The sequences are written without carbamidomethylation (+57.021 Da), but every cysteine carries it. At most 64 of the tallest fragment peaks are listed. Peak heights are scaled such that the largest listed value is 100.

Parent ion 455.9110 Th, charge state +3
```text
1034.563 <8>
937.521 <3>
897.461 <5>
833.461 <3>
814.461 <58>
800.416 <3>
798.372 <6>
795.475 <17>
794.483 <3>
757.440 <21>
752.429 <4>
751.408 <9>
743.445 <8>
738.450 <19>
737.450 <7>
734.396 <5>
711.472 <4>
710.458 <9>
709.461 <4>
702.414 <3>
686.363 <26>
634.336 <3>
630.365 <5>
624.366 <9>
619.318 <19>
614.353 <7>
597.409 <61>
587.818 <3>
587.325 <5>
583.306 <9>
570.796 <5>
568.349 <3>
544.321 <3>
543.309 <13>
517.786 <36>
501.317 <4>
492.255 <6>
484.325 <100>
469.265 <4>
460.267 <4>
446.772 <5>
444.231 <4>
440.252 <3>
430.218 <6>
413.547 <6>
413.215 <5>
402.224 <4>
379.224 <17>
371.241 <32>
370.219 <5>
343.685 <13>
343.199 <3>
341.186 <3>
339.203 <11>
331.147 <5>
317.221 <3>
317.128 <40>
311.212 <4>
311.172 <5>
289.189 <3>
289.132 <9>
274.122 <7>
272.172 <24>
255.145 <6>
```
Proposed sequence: VTMPSVHAPLEGK, 0.90
Modifications: none
Calculated mass: 1364.7122 Da
Backbone bonds with an ion: 6 of 12
Observed mass: 1364.711 Da
Peak assignments:
543.31,y5+
614.35,y6+
751.41,y7+
937.52,y9+
469.27,y9++
1034.56,y10+
517.79,y10++
583.31,y11++
734.40,y7-NH3+
833.46,y8-NH3+

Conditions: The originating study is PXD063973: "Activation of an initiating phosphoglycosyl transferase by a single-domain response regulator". The sample was prepared from Myxococcus xanthus DK 1622. Experimental condition: strain: DK1622 background; material: cells. Proteolysis: trypsin. Instrument: Orbitrap Exploris 480 (fragmentation by HCD).